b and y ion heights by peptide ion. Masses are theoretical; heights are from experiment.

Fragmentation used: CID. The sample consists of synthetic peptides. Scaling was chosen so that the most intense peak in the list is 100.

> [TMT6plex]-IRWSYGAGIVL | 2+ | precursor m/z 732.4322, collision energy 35
231.170	3	y2
343.254	4	b1
344.254	1	y3
401.276	7	y4
472.313	2	y5
496.779	2	b6 2+
499.355	1	b2
529.334	2	y6
532.298	5	b7 2+
560.809	46	b8 2+
617.351	77	b9 2+
666.885	100	b10 2+
685.435	2	b3
692.398	2	y7
772.467	1	b4
935.530	3	b5
992.552	2	b6
1063.589	4	b7
1120.610	13	b8
1121.610	9	y10
1233.694	17	b9
1332.763	1	b10

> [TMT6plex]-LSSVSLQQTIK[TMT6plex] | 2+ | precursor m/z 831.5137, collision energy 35
343.254	26	b1
376.276	71	y1
430.286	21	b2
489.360	42	y2
517.318	42	b3
590.407	43	y3
616.387	46	b4
703.419	51	b5
718.466	40	y4
816.503	35	b6
846.525	34	y5
944.561	58	b7
959.609	34	y6
1046.641	100	y7
1072.620	37	b8
1145.709	25	y8
1173.668	32	b9
1232.741	25	y9
1286.752	26	b10
1319.773	59	y10

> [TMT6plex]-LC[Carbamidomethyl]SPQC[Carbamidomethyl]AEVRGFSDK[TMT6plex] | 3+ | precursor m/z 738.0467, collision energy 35
343.254	11	b1
376.276	52	y1
469.766	2	y6 2+
491.303	5	y2
503.285	11	b2
519.301	57	y7 2+
578.335	11	y3
583.822	2	y8 2+
590.317	15	b3
619.341	4	y9 2+
687.370	10	b4
699.356	8	y10 2+
715.858	100	b10 2+
725.403	12	y4
744.368	1	b11 2+
763.385	2	y11 2+
782.425	29	y5
811.912	18	y12 2+
815.428	8	b5
817.903	2	b12 2+
855.428	20	y13 2+
861.419	5	b13 2+
918.932	65	b14 2+
935.443	60	y14 2+
938.526	1	y6
975.459	4	b6
1037.594	1	y7
1046.496	4	b7
1175.539	33	b8
1274.607	4	b9

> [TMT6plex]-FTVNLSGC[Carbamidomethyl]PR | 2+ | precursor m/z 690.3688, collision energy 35
272.172	12	y2
345.174	1	y6 2+
377.239	44	b1
432.202	4	y3
451.729	1	y8 2+
478.286	35	b2
489.224	18	y4
576.256	34	y5
577.355	35	b3
803.383	52	y7
804.482	49	b5
891.514	26	b6
902.451	37	y8
948.535	19	b7
1003.499	100	y9
1108.566	55	b8
1205.619	6	b9

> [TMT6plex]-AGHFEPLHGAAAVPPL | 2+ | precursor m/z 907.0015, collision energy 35
326.207	25	y3
559.801	6	b8 2+
588.312	3	b9 2+
623.830	9	b10 2+
642.356	1	b4
659.349	22	b11 2+
695.409	78	y8
744.401	100	b13 2+
771.399	6	b5
792.928	4	b14 2+
832.468	2	y9
841.454	9	b15 2+
981.536	3	b7
1118.594	3	b8
1246.653	1	b10
1318.715	1	y13
1388.727	3	b12
1487.796	63	b13

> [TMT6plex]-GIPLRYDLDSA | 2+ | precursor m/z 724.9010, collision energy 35
287.192	7	b1
383.760	5	b5 2+
400.276	14	b2
465.292	1	b6 2+
497.328	2	b3
522.806	38	b7 2+
579.348	7	b8 2+
581.809	1	y10 2+
610.413	10	b4
636.861	100	b9 2+
680.377	16	b10 2+
683.288	1	y6
766.514	1	b5
839.389	1	y7
1044.604	2	b7
1049.526	19	y9
1157.688	1	b8
1162.610	2	y10
1272.715	1	b9

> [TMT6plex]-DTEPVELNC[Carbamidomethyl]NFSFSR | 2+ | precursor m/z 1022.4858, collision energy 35
345.197	18	b1
409.219	2	y3
446.245	13	b2
496.251	4	y4
575.287	57	b3
643.320	4	y5
672.340	7	b4
735.346	1	y12 2+
757.363	5	y6
771.409	16	b5
900.451	35	b6
917.393	9	y7
1031.436	12	y8
1127.578	12	b8
1144.520	36	y9
1273.563	18	y10
1287.609	2	b9
1372.631	5	y11
1401.652	5	b10
1469.684	100	y12
1548.720	6	b11
1598.727	10	y13
1635.752	2	b12
1699.774	20	y14
1782.821	1	b13
1869.853	4	b14

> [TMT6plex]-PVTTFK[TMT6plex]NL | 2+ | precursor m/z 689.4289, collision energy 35
327.223	2	b1
426.291	48	b2
526.321	2	y7 2+
527.339	31	b3
566.860	75	b6 2+
603.403	31	y3
623.882	100	b7 2+
628.387	21	b4
750.471	36	y4
775.455	17	b5
851.519	49	y5
952.567	88	y6
1051.635	20	y7
1132.713	2	b6

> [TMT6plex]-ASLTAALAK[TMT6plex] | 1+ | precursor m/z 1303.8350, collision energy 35
376.276	7	y1
388.239	4	b2
447.313	13	y2
501.323	12	b3
560.397	18	y3
602.371	24	b4
631.434	18	y4
673.408	46	b5
702.471	13	y5
744.445	100	b6
803.519	16	y6
857.529	94	b7
916.603	8	y7
928.567	82	b8
1003.635	32	y8

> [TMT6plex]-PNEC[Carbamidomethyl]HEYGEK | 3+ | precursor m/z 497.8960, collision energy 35
147.113	3	y1
248.624	17	y4 2+
276.155	10	y2
313.145	4	y5 2+
327.223	2	b1
333.177	9	y3
381.674	30	y6 2+
434.203	32	b5 2+
441.266	19	b2
461.690	100	y7 2+
526.211	4	y8 2+
570.308	57	b3
580.256	41	b7 2+
583.233	10	y9 2+
608.766	34	b8 2+
625.283	31	y5
673.288	98	b9 2+
730.339	27	b4
762.342	17	y6
867.398	6	b5
922.372	3	y7
996.441	2	b6